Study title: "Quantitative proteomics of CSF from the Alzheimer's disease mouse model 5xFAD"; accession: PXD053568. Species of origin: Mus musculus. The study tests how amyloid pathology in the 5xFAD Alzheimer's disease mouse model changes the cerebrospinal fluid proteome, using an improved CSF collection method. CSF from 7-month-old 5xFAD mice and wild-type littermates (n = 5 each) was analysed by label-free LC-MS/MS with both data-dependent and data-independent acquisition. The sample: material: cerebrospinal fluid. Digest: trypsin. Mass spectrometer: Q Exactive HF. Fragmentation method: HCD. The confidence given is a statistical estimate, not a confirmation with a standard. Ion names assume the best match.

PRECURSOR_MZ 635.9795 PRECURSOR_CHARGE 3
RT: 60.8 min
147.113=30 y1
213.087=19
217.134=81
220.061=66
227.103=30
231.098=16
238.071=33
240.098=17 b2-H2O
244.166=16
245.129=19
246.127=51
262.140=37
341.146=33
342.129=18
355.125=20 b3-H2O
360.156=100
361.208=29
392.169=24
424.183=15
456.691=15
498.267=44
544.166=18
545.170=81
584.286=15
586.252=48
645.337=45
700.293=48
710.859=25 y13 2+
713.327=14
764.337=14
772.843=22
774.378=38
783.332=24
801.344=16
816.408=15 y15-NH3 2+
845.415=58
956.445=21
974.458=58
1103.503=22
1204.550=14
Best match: EQDIDVSSHSYTINGLK
Confidence: tentative
Measured neutral mass: 1904.917 Da